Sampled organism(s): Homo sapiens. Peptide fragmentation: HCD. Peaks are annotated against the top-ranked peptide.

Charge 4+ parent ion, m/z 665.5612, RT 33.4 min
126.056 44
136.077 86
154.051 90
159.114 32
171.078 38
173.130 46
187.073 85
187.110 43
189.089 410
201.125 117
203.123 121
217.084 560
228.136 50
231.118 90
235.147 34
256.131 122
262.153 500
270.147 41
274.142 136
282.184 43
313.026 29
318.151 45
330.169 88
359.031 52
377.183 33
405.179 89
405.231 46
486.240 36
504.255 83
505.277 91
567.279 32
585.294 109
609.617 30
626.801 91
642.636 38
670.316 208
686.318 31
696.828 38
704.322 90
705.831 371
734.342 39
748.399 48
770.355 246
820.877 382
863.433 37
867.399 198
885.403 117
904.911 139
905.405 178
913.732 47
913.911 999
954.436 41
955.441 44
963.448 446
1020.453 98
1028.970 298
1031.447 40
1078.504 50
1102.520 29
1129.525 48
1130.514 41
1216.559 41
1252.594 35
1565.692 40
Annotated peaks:
262.153: y2 +SR
377.183: y3 +D
505.277: y4 +K
748.399: y6 +KD
863.433: y7 +D
1078.504: y9 +SQ
1252.594: y11 +SS
626.801: y11++
670.316: y12++ +S
705.831: y13++ +A
770.355: y14++ +E
820.877: y15++ +T
885.403: y16++ +E
913.911: y17++ +G
609.617: y17+++
963.448: y18++ +V
642.636: y18+++
1028.970: y19++ +M
686.318: y19+++
217.084: b2 +SE
330.169: b3 +I
734.342: b7
1020.453: b20++
696.828: y13-H2O++
904.911: y17-H2O++
905.405: y17-NH3++
954.436: y18-H2O++
585.294: b6-H2O
1102.520: b11-H2O
189.089: a2
159.114: int. SV-CO
173.130: int. IS-CO
187.073: int. GE
187.110: int. SV
201.125: int. IS
203.123: int. VM-CO
231.118: int. VM
256.131: int. SSV-H2O
274.142: int. SSV
318.151: int. SVM
Candidates, best first: {"SEISSVMVGETEASSSSQDKDKDSR": "99%"}
Modified residues: none; Molecular formula: C104H175N31O48S; Theoretical neutral mass: 2658.1926 Da; Precursor mass error: +8.7 ppm; Matched intensity: 83%; Observed mass: 2658.216 Da